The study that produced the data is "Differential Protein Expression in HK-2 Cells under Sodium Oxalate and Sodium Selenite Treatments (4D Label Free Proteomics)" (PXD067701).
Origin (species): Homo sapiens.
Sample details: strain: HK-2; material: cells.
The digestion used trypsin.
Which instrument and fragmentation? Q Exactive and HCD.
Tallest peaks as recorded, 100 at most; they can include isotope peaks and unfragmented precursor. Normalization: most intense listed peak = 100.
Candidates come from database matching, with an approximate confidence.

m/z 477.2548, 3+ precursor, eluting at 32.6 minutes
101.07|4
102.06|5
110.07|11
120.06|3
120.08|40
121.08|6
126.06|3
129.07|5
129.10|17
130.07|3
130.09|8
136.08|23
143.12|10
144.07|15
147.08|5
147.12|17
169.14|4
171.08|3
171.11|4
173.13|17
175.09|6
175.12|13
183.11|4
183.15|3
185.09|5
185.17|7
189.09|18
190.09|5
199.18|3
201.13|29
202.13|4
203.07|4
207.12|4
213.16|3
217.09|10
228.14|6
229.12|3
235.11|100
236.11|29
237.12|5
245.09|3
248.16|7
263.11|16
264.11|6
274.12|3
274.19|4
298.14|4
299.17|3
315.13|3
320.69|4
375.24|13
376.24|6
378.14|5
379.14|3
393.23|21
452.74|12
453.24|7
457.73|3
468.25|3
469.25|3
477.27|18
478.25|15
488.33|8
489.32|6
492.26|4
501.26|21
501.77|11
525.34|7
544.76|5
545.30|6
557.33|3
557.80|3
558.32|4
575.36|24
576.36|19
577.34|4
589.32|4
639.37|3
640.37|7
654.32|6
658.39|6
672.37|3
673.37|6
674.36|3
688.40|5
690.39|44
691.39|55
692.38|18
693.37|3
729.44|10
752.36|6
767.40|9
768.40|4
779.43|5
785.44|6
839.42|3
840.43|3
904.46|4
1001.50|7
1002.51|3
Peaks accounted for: 136.08 = imm(Y); 501.26 = y_8++; 189.09 = a_2; 129.10 = y_1-H2O; 147.12 = y_1; 452.74 = y_7++; 110.07 = imm(H); 217.09 = b_2; 767.40 = y_6; 130.09 = y_1-NH3; 453.24 = y_7++ 13C; 248.16 = y_2; 654.32 = y_5; 237.12 = y_4-H2O++; 102.06 = imm(E); 768.40 = y_6 13C; 904.46 = y_7; 298.14 = b_3-H2O; 492.26 = y_8-H2O++; 557.80 = y_9++
Ranked matches:
* DTVLPHLYNETK - fairly high, 95%
Calculated mass: 1428.7249 Da
Mass error: +12.3 ppm
Bond coverage: 8 of 11
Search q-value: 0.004
Peptide ends: one end was not made by the enzyme
Stretches of unproven order: D1-T2, Y8-E10